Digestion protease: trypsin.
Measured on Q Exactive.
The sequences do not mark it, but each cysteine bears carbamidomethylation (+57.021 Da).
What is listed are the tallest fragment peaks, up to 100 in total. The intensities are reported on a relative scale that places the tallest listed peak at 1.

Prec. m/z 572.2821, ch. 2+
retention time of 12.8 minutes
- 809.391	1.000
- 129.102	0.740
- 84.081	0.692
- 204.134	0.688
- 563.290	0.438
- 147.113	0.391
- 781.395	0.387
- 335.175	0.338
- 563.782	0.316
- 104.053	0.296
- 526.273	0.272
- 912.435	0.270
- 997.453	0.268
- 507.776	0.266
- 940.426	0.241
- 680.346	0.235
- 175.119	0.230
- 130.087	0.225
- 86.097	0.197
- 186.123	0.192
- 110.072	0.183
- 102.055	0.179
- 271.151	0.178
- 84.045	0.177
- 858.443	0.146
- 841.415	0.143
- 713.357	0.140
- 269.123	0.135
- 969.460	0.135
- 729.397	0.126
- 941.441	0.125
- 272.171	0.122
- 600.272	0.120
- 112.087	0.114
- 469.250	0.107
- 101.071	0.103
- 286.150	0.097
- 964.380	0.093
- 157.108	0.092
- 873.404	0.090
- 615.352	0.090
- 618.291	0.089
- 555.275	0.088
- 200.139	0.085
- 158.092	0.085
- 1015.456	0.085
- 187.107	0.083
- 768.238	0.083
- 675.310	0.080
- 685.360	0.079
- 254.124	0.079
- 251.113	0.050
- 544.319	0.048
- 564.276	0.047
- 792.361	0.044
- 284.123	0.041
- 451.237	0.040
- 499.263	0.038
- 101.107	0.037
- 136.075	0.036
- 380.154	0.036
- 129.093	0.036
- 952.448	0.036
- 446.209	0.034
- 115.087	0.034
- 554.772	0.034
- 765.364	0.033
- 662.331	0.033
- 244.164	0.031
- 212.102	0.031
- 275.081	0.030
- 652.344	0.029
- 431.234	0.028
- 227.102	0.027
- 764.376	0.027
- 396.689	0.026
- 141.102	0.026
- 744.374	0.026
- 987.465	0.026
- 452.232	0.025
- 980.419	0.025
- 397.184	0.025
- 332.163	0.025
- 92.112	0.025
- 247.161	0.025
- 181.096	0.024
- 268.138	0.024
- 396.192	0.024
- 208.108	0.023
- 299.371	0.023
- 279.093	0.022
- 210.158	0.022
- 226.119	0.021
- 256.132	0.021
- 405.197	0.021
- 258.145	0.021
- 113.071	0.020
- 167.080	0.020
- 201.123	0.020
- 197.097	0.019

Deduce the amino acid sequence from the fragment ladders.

Precursor m/z 572.2821 at 2+ works out to 1142.550 Da neutral mass.

y ions in order from the C-terminus, measured from water plus a proton (19.018):
y1 147.113: +128.095 = K
y2 204.134: +57.021 = G
y3 335.175: +131.041 = M
y? 618.291: +283.116 = maybe P + W; order not shown
y? 675.310: +57.019 = G
y? 873.404: +198.094 = maybe P + T; order not shown
y? 987.465: +114.061 = N
Spacing between the final y ion and MH+: 156.09 = R

In the b series, reading runs from the N-terminus and begins at a proton (1.007):
b2 271.151: +270.144 = maybe N + R; order not shown
b4 469.250: +198.099 = maybe P + T; order not shown
b5 526.273: +57.023 = G
b7 680.346: +154.073 = maybe G + P; order not shown
b8 809.391: +129.045 = E
b9 940.426: +131.035 = M
b10 997.453: +57.027 = G
End of the b ladder to MH+ - H2O: 128.09 = K

So far the sequence reads RN(198.099 Da)G(154.073 Da)EMGK, with masses in place of the unread parts.

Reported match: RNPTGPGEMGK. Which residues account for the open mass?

198.099 = PT (calculated 198.100)
154.073 = PG (calculated 154.074)
Peptide mass: 1142.550 Da (calculated).

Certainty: 99%
Fragment matches: 84.05 imm(E-H2O), 84.08 imm(K-NH3), 101.11 imm(K), 102.06 imm(E), 104.05 imm(M), 112.09 imm(R-NH3), 129.10 y1-H2O, 130.09 y1-NH3, 147.11 y1, 186.12 y2-H2O, 187.11 y2-NH3, 204.13 y2, 212.10 internal NP, 254.12 b2-NH3, 271.15 b2, 284.12 internal PGE, 332.16 b7-NH3²⁺, 335.18 y3, 396.19 b8-H2O²⁺, 396.69 b8-NH3²⁺, 405.20 b8²⁺, 446.21 y4-H2O, 451.24 b4-H2O, 469.25 b4, 526.27 b5, 618.29 y6, 662.33 b7-H2O, 675.31 y7, 680.35 b7, 781.40 a8, 792.36 b8-NH3, 809.39 b8, 873.40 y9, 912.44 a9, 940.43 b9, 969.46 a10, 980.42 b10-NH3, 987.47 y10, 997.45 b10